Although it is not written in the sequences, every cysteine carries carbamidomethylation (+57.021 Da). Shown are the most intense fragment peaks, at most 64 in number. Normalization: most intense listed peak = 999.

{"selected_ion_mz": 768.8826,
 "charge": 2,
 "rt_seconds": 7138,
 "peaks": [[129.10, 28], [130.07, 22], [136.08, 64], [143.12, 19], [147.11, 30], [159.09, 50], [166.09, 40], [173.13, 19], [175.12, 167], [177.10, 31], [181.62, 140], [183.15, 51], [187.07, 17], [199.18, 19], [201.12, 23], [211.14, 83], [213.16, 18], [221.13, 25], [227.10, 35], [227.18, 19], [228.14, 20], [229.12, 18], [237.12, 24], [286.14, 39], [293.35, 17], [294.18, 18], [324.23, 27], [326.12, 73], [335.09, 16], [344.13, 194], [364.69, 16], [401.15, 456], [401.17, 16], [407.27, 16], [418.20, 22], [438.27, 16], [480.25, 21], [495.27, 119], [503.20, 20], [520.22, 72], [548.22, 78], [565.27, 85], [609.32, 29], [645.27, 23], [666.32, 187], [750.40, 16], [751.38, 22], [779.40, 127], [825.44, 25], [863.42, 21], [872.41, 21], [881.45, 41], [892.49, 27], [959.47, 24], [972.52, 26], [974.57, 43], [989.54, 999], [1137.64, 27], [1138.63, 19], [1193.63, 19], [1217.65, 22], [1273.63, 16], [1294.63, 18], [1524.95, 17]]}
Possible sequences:
  [Gln->pyro-Glu]-QTMGFPLLTFQDR, 99%
Modified residues: cyclisation to pyroglutamate on the N-terminus; Calculated monoisotopic mass: 1535.7442 Da; Precursor error: +4.2 ppm; Explained intensity: 71%; Bonds covered: 9 of 12; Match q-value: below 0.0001
Explained peaks:
989.54	y8
401.15	b4
344.13	b3
666.32	y5
175.12	y1
779.40	y6
495.27	y8++
565.27	y4
211.14	internal PL
548.22	b5
326.12	b3-H2O
520.22	a5
183.15	internal PL-CO
324.23	internal PLL
892.49	y7
972.52	y8-NH3
645.27	b6
418.20	y3
199.18	internal LL-CO
227.18	internal LL
1193.63	y10
401.17	y3-NH3

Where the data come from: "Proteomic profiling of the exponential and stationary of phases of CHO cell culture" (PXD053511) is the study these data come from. In terms of species, the sample is from Cricetulus griseus. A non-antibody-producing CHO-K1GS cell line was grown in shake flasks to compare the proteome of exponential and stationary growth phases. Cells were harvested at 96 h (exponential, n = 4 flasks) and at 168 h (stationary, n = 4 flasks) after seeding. Recorded for this sample: strain: CHO-K1GS (non-antibody producing); material: cell pellet; medium: CD FortiCHO with 4 mM L-glutamine; treatment: cycloheximide before harvest; dose: 100 µg/ml for 5 min; time: 96 h (exponential phase). Cleaved with trypsin. The measurements used Orbitrap Eclipse as the mass spectrometer and HCD for fragmentation.